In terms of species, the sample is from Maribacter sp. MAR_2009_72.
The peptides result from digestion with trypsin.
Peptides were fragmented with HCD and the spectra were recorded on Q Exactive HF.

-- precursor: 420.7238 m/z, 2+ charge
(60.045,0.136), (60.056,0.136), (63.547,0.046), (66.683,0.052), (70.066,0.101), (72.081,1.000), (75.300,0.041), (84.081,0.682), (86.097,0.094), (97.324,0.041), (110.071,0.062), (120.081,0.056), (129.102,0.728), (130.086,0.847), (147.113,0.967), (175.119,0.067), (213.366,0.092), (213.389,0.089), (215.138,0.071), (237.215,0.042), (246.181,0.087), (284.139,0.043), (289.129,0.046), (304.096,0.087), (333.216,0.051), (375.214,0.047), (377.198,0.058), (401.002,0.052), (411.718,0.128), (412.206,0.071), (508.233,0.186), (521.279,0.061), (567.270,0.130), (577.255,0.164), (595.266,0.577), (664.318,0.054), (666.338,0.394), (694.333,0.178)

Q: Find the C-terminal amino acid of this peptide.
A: K = lysine.

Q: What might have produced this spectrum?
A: RYGMSVK (99%)

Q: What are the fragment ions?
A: immonium S at 60.045, immonium V at 72.081, immonium K-NH3 at 84.081, y1-H2O+ at 129.102, y1-NH3+ at 130.086, y1+ at 147.113, y2+ at 246.181, b5-H2O++ at 289.129, y3+ at 333.216, b3+ at 377.198, precursor-H2O++ at 411.718, precursor-NH3++ at 412.206, b4+ at 508.233, y5+ at 521.279, a5+ at 567.270, b5-H2O+ at 577.255, b5+ at 595.266, y6-H2O+ at 666.338, b6+ at 694.333

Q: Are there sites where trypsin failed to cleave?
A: 1, C-terminal to R1.